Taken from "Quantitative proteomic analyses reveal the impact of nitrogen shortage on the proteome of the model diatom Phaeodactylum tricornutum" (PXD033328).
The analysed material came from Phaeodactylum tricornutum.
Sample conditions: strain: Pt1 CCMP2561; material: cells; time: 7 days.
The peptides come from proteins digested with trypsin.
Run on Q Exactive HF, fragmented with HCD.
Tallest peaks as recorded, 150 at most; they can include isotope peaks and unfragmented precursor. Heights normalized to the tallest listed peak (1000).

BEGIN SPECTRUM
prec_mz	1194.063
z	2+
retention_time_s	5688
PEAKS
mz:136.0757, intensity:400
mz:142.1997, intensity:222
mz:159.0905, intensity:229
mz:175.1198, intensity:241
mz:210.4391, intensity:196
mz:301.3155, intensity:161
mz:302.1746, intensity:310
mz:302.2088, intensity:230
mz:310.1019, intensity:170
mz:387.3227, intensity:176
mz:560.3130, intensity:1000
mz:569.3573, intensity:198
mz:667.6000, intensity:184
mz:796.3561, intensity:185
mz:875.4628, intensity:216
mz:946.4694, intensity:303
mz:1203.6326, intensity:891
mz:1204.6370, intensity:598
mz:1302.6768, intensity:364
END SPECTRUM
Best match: EESYWFNEVGTVATVDQSGIR [90%]
Mods: none | Monoisotopic mass: 2386.1077 Da | Backbone bonds with an ion: 5 of 20 | Residues the ladder does not order: E1-E8, G10-A13, T14-D16, Q17-I20
Labelled peaks:
ion	m/z
immonium Y	136.0757
immonium W	159.0905
y1	175.1198
y5	560.3130
y8	875.4628
y12	1203.6326
y12 13C	1204.6370
y13	1302.6768